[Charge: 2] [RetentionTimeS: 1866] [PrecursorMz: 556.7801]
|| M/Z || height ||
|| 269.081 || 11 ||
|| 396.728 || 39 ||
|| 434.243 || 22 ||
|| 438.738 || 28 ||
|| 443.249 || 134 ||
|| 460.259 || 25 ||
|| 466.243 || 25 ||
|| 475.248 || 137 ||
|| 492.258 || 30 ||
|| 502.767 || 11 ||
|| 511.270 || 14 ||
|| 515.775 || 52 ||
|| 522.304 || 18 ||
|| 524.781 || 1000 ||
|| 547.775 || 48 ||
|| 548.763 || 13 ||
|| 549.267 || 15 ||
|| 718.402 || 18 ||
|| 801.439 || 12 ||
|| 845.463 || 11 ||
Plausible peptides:
  ETM(+15.99)GRALRY | highly likely
Mods: oxidation on M3; Molecular formula: C46H77N15O15S; Monoisotopic mass: 1111.5444 Da; Precursor error: +1.1 ppm; Bond coverage: 3 of 8; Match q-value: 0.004; Stretches of unproven order: T2-R5, A6-R8
Fragment assignments: 434.243 [y3-NH3], 460.259 [y8-CH4SO^2+], 466.243 [b8^2+], 492.258 [y8^2+], 522.304 [y4], 524.781 [p-CH4SO^2+], 547.775 [p-H2O^2+], 718.402 [y6-NH3]

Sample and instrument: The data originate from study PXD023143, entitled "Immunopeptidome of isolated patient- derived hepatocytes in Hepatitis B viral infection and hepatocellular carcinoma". The sample comes from Homo sapiens. Experimental condition: extract: HLA-I bound peptides (immunoprecipitation). Measurement was carried out with no protease digestion. Data were collected with HCD fragmentation on Orbitrap Fusion Lumos.